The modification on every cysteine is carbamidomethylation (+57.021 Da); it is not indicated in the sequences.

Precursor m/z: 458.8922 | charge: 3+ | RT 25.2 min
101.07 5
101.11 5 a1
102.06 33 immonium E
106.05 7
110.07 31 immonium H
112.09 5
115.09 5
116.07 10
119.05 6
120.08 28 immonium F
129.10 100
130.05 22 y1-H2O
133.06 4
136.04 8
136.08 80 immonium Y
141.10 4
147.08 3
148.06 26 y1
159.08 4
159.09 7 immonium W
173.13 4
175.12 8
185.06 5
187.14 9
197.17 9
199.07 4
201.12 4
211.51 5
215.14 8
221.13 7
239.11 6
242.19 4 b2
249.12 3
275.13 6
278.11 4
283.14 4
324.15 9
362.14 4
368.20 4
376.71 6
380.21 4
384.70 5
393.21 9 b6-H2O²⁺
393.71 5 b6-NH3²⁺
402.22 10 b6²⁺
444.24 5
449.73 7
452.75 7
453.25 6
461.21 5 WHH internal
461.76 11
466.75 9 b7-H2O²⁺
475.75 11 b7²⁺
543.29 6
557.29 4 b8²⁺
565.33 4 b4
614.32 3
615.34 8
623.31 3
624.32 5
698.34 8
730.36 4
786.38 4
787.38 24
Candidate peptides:
1. KIWHHTFYNE [99%]
Modified residues: none; Elemental formula: C66H87N17O16; Theoretical neutral mass: 1373.6517 Da; Explained intensity: 43%; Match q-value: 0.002; Observed mass: 1373.655 Da; Termini: one end was not made by the enzyme; Residues whose order the peaks leave open: K1-I2, W3-H4, H5-T6

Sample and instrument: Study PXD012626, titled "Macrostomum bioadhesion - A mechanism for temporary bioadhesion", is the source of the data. Species sampled: Macrostomum lignano. Recorded for this sample: strain: DV1; material: tail tissue; extract: deglycosylated. The digestion used Lys-N. Tandem mass spectra were obtained on Q Exactive by means of HCD fragmentation.